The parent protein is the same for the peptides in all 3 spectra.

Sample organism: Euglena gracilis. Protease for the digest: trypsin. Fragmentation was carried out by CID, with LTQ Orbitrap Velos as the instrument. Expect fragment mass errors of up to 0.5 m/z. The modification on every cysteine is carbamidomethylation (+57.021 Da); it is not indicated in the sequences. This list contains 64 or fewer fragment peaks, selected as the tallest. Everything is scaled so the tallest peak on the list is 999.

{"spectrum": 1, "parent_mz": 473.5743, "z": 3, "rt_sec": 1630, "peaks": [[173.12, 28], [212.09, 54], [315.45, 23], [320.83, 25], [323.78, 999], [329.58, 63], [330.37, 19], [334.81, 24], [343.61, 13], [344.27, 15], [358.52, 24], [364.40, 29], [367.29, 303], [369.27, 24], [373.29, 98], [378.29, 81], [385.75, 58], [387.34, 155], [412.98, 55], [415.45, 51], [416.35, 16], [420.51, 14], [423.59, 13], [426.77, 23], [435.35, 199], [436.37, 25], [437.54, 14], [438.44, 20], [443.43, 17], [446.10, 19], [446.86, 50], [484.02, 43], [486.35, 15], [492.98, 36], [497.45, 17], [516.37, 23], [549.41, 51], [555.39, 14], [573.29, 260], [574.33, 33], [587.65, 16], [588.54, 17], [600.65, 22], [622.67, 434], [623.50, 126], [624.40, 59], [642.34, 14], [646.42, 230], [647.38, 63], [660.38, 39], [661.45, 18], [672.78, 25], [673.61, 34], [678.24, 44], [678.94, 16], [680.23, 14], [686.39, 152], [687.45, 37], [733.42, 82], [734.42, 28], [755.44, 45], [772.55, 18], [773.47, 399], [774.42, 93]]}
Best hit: VRDDSISPNPYR
Probability correct: 99%
Also possible: none in contention
Assignments:
- 435.35: y3
- 549.41: y4
- 646.42: y5
- 323.78: y5++
- 733.42: y6
- 367.29: y6++
- 660.38: y11++
- 573.29: b5
- 686.39: b6
- 773.47: b7
- 387.34: b7++
- 492.98: b9++
- 622.67: b11++
- 755.44: b7-H2O
- 378.29: b7-H2O++
- 436.37: y3 isotope
- 574.33: b5 isotope
- 647.38: y5 isotope
- 687.45: b6 isotope
- 734.42: y6 isotope
- 774.42: b7 isotope

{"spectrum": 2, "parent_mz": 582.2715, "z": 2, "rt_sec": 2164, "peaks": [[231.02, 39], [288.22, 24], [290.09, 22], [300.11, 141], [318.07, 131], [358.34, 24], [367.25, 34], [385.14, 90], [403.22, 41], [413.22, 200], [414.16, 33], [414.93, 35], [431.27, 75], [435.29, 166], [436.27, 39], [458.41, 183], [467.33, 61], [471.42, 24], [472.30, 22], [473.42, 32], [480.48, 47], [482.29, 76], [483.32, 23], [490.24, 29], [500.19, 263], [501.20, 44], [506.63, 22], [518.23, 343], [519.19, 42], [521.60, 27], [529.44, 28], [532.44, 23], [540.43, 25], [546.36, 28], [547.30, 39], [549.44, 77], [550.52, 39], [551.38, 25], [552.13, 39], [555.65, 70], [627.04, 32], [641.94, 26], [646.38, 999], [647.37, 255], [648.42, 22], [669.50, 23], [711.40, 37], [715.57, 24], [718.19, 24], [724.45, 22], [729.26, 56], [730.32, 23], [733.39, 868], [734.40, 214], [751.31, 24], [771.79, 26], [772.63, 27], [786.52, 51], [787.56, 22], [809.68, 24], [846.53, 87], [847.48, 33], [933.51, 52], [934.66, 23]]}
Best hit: DDSISPNPYR
Probability correct: 99%
Also possible: none in contention
Assignments:
- 435.29: y3
- 549.44: y4
- 646.38: y5
- 733.39: y6
- 846.53: y7
- 933.51: y8
- 231.02: b2
- 318.07: b3
- 431.27: b4
- 518.23: b5
- 729.26: b7
- 458.41: y8-H2O++
- 300.11: b3-H2O
- 413.22: b4-H2O
- 500.19: b5-H2O
- 711.40: b7-H2O
- 290.09: a3
- 403.22: a4
- 490.24: a5
- 414.16: b4-H2O isotope
- 436.27: y3 isotope
- 501.20: b5-H2O isotope
- 519.19: b5 isotope
- 647.37: y5 isotope
- 730.32: b7 isotope
- 734.40: y6 isotope
- 847.48: y7 isotope
- 934.66: y8 isotope

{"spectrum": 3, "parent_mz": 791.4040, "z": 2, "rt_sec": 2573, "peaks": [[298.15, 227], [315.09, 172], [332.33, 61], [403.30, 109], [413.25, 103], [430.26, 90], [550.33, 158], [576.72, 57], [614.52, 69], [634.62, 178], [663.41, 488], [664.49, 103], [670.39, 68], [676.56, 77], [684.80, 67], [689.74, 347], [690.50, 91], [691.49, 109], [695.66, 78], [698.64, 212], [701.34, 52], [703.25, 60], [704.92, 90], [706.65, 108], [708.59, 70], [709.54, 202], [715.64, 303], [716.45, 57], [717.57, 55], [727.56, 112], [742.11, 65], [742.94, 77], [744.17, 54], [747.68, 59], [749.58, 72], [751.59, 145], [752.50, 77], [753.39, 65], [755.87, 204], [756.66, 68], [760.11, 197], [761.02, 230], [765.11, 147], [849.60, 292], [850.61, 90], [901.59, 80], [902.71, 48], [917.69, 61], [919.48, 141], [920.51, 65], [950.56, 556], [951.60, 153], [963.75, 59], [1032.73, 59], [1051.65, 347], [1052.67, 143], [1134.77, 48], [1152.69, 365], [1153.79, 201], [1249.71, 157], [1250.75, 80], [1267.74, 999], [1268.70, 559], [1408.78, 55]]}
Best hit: WQDTTTADLFAGKK
Probability correct: 99%
Also possible: none in contention
Assignments:
- 332.33: y3
- 403.30: y4
- 550.33: y5
- 663.41: y6
- 849.60: y8
- 950.56: y9
- 1051.65: y10
- 1152.69: y11
- 1267.74: y12
- 634.62: y12++
- 698.64: y13++
- 315.09: b2
- 430.26: b3
- 919.48: b8
- 1032.73: b9
- 1134.77: y11-H2O
- 1249.71: y12-H2O
- 298.15: b2-NH3
- 413.25: b3-NH3
- 901.59: b8-H2O
- 664.49: y6 isotope
- 850.61: y8 isotope
- 902.71: b8-H2O isotope
- 920.51: b8 isotope
- 951.60: y9 isotope
- 1052.67: y10 isotope
- 1153.79: y11 isotope
- 1268.70: y12 isotope

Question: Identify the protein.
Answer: Peroxiredoxin (prx4, W8VMP7).

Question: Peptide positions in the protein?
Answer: VRDDSISPNPYR (16-27), DDSISPNPYR (18-27), WQDTTTADLFAGKK (28-41).

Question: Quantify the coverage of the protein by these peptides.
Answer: Residue count: 26 covered of 188 total (14%).